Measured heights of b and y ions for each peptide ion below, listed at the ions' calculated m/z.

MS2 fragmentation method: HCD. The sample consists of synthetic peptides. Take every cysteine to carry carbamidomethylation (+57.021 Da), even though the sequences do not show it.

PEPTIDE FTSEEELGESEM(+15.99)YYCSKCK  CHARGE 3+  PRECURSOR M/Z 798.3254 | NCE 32
249.123=999 (b2)
845.364=938 (y6)
779.305=841 (y12²⁺)
1008.428=734 (y7)
835.847=731 (y13²⁺)
682.301=659 (y5)
522.270=626 (y4)
1557.602=609 (y12)
307.143=585 (y2)
1072.927=565 (y17²⁺)
964.889=504 (y15²⁺)
1155.463=433 (y8)
1371.538=414 (y10)
435.238=277 (y3)
1123.932=271 (b18²⁺)
686.273=225 (y10²⁺)
900.368=215 (y14²⁺)
147.113=198 (y1)

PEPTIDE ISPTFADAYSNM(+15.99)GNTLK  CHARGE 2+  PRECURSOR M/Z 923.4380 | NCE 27
823.380=999 (y15²⁺)
880.419=255 (y8)
1229.547=240 (y11)
1043.483=232 (y9)
1300.584=216 (y12)
1114.520=164 (y10)
1447.652=123 (y13)
866.896=120 (y16²⁺)
793.387=65 (y7)
617.329=53 (b6)
147.113=41 (y1)
724.330=38 (y13²⁺)
546.292=38 (b5)
532.309=36 (y5)
803.393=36 (b8)
201.123=35 (b2)
361.245=32 (y3)
1548.700=32 (y14)
260.197=30 (y2)
1645.753=29 (y15)
399.224=29 (b4)
679.344=27 (y6)
966.457=23 (b9)
732.356=20 (b7)
475.287=15 (y4)
774.854=14 (y14²⁺)
1314.567=5 (b12)
1053.489=5 (b10)
298.176=4 (b3)
1586.679=3 (b15)
650.796=3 (y12²⁺)

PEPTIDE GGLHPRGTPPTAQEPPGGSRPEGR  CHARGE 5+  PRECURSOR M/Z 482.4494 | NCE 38
456.736=999 (y9²⁺)
505.262=695 (y10²⁺)
408.210=179 (y8²⁺)
232.140=167 (y2)
536.288=150 (b11²⁺)
458.236=146 (y4)
437.238=122 (b9²⁺)
365.193=113 (b4)
337.177=101 (y10³⁺)
388.712=99 (b8²⁺)
776.416=98 (b8)
304.826=86 (y9³⁺)
485.764=84 (b10²⁺)
571.807=78 (b12²⁺)
379.699=67 (y7²⁺)
758.390=50 (y7)
175.119=49 (y1)
569.784=41 (y11²⁺)
635.836=40 (b13²⁺)
181.095=38 (y3²⁺)
1142.607=33 (b12)
912.465=18 (y9)
815.412=12 (y8)
1071.569=12 (b11)
700.357=11 (b14²⁺)
854.432=10 (b18²⁺)
618.347=9 (b6)
228.134=8 (b3)
633.813=7 (y12²⁺)
675.369=7 (b7)
873.469=7 (b9)
324.179=7 (b10³⁺)
115.050=6 (b2)
669.331=6 (y13²⁺)
381.540=6 (b12³⁺)
351.188=6 (y6²⁺)
361.183=5 (y3)
309.677=5 (b6²⁺)

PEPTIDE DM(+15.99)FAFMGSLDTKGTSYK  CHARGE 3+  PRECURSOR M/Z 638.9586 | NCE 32
263.070=999 (b2)
1156.584=732 (y11)
578.796=666 (y11²⁺)
717.850=561 (y13²⁺)
753.369=537 (y14²⁺)
644.316=486 (y12²⁺)
899.447=482 (y8)
784.420=462 (y7)
826.903=432 (y15²⁺)
555.277=430 (y5)
147.113=349 (y1)
1012.531=330 (y9)
410.138=320 (b3)
1099.563=217 (y10)
392.714=182 (y7²⁺)
683.372=174 (y6)
481.175=161 (b4)
1287.625=151 (y12)
310.176=139 (y2)
397.208=126 (y3)
550.285=118 (y10²⁺)
506.769=83 (y9²⁺)
450.227=79 (y8²⁺)
498.256=36 (y4)
1434.693=31 (y13)

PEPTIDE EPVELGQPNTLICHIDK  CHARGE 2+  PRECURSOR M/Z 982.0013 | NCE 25
1210.625=999 (y10)
1395.705=345 (y12)
753.378=299 (b7)
672.313=218 (y5)
964.473=182 (b9)
568.298=147 (b5)
785.397=123 (y6)
455.214=115 (b4)
1508.789=101 (y13)
819.419=92 (y14²⁺)
512.283=81 (y4)
754.898=80 (y13²⁺)
917.480=76 (y16²⁺)
625.319=76 (b6)
262.140=73 (y2)
326.171=66 (b3)
1338.683=65 (y11)
898.482=55 (y7)
375.224=51 (y3)
868.954=45 (y15²⁺)
1637.832=45 (y14)
999.529=45 (y8)
908.949=42 (b16²⁺)
698.356=39 (y12²⁺)
1065.521=32 (b10)
147.113=30 (y1)
605.816=29 (y10²⁺)
227.103=28 (b2)
1291.689=28 (b12)
1113.572=25 (y9)
1178.605=19 (b11)
851.435=15 (b15²⁺)
794.893=13 (b14²⁺)
1736.900=13 (y15)
1588.779=12 (b14)
1451.720=11 (b13)
1701.863=7 (b15)
850.430=6 (b8)
669.845=6 (y11²⁺)